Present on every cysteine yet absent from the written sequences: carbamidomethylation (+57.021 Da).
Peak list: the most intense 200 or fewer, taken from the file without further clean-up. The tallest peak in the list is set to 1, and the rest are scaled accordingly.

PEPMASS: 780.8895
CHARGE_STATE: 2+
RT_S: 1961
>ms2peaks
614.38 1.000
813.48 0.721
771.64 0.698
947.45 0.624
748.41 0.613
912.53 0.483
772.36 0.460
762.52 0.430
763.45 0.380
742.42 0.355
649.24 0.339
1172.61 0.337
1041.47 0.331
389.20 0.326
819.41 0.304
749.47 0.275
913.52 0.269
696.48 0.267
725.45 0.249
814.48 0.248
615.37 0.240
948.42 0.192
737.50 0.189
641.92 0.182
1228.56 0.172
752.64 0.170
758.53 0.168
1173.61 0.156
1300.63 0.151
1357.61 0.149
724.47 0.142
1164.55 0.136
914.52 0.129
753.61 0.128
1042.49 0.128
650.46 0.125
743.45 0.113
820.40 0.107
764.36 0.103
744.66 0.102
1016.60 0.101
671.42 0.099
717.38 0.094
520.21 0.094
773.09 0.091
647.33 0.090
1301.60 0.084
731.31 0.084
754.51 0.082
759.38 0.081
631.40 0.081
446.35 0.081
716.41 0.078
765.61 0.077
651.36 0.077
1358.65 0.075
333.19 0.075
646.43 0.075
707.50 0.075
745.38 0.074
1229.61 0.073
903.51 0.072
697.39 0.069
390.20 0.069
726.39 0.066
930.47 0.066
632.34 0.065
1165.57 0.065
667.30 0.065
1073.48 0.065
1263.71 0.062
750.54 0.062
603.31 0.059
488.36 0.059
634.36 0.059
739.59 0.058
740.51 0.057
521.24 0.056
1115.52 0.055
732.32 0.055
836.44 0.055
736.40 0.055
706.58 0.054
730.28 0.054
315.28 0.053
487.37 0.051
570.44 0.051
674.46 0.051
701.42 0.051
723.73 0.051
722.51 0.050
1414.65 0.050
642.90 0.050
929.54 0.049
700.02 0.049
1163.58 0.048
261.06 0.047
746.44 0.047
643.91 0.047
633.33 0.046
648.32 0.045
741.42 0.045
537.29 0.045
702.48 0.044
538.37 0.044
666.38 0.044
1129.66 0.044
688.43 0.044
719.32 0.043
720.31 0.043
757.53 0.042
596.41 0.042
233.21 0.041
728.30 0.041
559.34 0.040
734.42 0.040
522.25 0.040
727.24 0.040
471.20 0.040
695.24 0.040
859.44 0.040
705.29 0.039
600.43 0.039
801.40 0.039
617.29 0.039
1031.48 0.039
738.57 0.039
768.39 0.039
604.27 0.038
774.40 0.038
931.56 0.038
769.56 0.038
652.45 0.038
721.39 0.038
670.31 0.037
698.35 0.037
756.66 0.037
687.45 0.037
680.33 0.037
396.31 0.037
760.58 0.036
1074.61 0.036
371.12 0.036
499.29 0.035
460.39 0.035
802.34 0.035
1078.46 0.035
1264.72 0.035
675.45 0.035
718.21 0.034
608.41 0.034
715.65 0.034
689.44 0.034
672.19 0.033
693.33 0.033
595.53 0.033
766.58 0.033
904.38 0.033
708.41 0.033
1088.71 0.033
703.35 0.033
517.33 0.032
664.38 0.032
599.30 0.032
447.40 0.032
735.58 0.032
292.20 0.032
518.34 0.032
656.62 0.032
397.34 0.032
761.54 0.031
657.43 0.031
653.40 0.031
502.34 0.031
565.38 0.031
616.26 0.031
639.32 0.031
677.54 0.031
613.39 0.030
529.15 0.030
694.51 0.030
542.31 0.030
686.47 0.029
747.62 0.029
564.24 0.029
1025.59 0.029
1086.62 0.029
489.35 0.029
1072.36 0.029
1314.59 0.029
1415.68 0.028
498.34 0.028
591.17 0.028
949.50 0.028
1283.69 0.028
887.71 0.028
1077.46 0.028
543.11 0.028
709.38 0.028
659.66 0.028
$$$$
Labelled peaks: 333.19 (y3 +EGK), 446.35 (y4 +L), 517.33 (y5 +A), 614.38 (y6 +P), 742.42 (y7 +Q), 813.48 (y8 +A), 912.53 (y9 +V), 1041.47 (y10 +E), 1172.61 (y11 +M), 1300.63 (y12 +Q), 261.06 (b2 +PY), 389.20 (b3 +Q), 520.21 (b4 +M), 649.24 (b5 +E), 748.41 (b6 +V), 819.41 (b7 +A), 947.45 (b8 +Q), 1115.52 (b10 +PA), 1228.56 (b11 +L), 1357.61 (b12 +E), 1414.65 (b13 +G), 499.29 (y5-H2O), 725.45 (y7-NH3), 1283.69 (y12-NH3), 641.92 (y12-H2O++), 631.40 (b5-H2O), 731.31 (b6-NH3), 801.40 (b7-H2O), 233.21 (a2), 771.64 (precursor-H2O++), 390.20 (b3 isotope), 447.40 (y4 isotope), 615.37 (y6 isotope), 726.39 (y7-NH3 isotope), 743.45 (y7 isotope), 749.47 (b6 isotope), 814.48 (y8 isotope), 820.40 (b7 isotope), 913.52 (y9 isotope), 948.42 (b8 isotope), 1042.49 (y10 isotope), 1173.61 (y11 isotope), 1229.61 (b11 isotope), 1301.60 (y12 isotope), 1358.65 (b12 isotope), 1415.68 (b13 isotope)
Likeliest peptide: PYQMEVAQPALEGK (0.99)
Formula: C69H109N17O22S | Theoretical neutral mass: 1559.7654 Da | Explained intensity: 52% | Precursor neutral mass: 1559.764 Da | Residues the ladder does not order: P1-Y2

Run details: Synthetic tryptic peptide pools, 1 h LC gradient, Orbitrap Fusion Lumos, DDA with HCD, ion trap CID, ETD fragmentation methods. Fragmented by CID. Fragment m/z values are accurate only to about 0.5. The sample consists of synthetic peptides.